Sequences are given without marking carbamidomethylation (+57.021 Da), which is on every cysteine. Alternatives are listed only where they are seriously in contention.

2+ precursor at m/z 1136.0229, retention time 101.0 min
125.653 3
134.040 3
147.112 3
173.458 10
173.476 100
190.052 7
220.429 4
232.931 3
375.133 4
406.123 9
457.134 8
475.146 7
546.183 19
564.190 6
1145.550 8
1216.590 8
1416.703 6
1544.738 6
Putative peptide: (ac)-M(ox)ESSAYGASLAGGAFDFGSFIK
Posterior probability: 0.90
Mods: acetylation on the N-terminus and oxidation on M1
Molecular formula: C102H147N23O34S
Monoisotopic mass: 2270.0202 Da
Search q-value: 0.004
Source protein: Synaptogyrin (ROHU_028886, A0A498M0K0)
Residues: 1-22
Protein's organism: Labeo rohita
Explained peaks: b5-H2O 546.18 | b3 406.12 | y11 1145.55 | y12 1216.59 | b4-H2O 475.15 | b1 190.05 | y14 1416.70 | b5 564.19 | y1 147.11

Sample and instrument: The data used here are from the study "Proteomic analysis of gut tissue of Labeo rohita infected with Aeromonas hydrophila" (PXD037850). The sample material stems from Labeo rohita. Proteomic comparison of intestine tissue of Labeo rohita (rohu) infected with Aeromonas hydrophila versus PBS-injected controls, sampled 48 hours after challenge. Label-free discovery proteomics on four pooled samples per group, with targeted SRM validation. The proteins underwent trypsin digestion. Instrument: Orbitrap Fusion; fragmentation: HCD.